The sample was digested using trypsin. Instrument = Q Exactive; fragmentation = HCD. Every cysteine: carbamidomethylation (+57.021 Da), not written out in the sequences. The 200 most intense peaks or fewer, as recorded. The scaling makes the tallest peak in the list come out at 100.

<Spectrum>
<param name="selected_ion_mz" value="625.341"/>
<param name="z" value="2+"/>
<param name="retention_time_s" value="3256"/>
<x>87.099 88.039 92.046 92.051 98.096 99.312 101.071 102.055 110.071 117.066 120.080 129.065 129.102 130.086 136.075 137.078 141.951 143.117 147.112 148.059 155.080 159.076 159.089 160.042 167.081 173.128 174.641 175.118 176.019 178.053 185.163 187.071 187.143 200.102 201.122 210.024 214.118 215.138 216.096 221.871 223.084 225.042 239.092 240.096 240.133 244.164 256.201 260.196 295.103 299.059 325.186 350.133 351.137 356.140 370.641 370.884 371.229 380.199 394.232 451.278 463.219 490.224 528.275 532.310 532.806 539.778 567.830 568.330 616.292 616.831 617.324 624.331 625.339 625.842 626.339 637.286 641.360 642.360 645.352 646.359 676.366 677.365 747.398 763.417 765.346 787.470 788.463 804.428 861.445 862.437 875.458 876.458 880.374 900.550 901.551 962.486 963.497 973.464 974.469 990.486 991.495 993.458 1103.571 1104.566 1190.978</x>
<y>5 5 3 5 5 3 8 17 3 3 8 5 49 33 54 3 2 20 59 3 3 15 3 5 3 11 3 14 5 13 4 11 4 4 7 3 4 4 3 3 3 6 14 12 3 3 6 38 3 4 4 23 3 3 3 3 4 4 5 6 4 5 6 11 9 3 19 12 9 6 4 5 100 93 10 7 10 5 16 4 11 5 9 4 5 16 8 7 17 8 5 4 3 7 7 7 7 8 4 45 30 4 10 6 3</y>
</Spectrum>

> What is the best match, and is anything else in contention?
{"DAYLK[Methyl]AANELK": "probable, 90%"}

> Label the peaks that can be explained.
y1 147.112, y2 260.196, y6 645.352, y7 787.470, y7²⁺ 394.232, y8 900.550, y9²⁺ 532.310, y10²⁺ 567.830, b2 187.071, b3 350.133, b4 463.219, b6 676.366, b7 747.398, b8 861.445, b9 990.486, b10 1103.571, y1-H2O 129.102, y1-NH3 130.086, y3-H2O 371.229, b9-NH3 973.464, a1 88.039, a2 159.076, a9 962.486, p-NH3²⁺ 616.831, p²⁺ 625.339, int. LK[Methyl] 256.201, imm. E 102.055, imm. Y 136.075, imm. Y iso1 137.078, b3 iso1 351.137, y9²⁺ iso1 532.806, y10²⁺ iso1 568.330, p²⁺ iso1 625.842, p²⁺ iso2 626.339, y6 iso1 646.359, b6 iso1 677.365, y8 iso1 901.551, a9 iso1 963.497, b9-NH3 iso1 974.469, b9 iso1 991.495, b10 iso1 1104.566

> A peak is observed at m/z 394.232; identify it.
What appears at m/z 394.232 is y7²⁺, namely the last 7 residues (KAANELK), charge 2+.

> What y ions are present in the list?
y1, y2, y6, y7, y8, y9 and y10.

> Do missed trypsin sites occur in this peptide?
No, none.

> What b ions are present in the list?
b2, b3, b4, b6, b7, b8, b9 and b10.